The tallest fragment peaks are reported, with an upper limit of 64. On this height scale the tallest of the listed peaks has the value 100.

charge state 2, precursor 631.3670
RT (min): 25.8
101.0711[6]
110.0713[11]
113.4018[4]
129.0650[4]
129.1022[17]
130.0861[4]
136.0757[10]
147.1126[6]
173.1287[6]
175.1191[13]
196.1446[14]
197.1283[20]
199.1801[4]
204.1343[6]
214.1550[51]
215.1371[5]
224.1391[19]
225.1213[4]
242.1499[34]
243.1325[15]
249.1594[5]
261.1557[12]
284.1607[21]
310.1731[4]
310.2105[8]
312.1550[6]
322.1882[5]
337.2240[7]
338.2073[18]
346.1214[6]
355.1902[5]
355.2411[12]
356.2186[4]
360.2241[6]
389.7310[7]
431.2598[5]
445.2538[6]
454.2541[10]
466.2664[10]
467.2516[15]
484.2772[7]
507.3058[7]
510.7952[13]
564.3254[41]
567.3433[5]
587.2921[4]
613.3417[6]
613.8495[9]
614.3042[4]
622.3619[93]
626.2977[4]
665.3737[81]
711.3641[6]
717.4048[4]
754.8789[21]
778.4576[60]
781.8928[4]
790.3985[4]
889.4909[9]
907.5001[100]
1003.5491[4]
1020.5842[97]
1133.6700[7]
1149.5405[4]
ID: QLIELTGGKFR (99%)
Modifications: none; Calculated mass: 1260.7190 Da; Share of listed intensity explained: 75%; Bonds covered: 9 of 10; From protein: Glycoside hydrolase family 57 (Amuc_1868, B2UN71); Location: 57-67; Precursor neutral mass: 1260.719 Da; Order taken from the database: G8-K9
Annotation: 101.0711 a1 | 175.1191 y1 | 197.1283 int. LT-H2O | 214.1550 a2 | 215.1371 int. LT | 224.1391 b2-H2O | 225.1213 b2-NH3 | 242.1499 b2 | 243.1325 int. IE | 322.1882 y2 | 337.2240 b3-H2O | 338.2073 b3-NH3 | 356.2186 int. LIE | 389.7310 y7++ | 454.2541 y8++ | 466.2664 b4-H2O | 467.2516 b4-NH3 | 484.2772 b4 | 507.3058 y4 | 510.7952 y9++ | 564.3254 y5 | 567.3433 y10++ | 622.3619 prec-H2O++ | 665.3737 y6 | 778.4576 y7 | 889.4909 y8-H2O | 907.5001 y8 | 1003.5491 y9-NH3 | 1020.5842 y9 | 1133.6700 y10

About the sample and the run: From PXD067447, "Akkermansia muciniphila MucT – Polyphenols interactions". Species of origin: Akkermansia muciniphila ATCC BAA-835. Protein cleavage by trypsin. The instrument in this experiment was Orbitrap Exploris 480; ions were fragmented by HCD.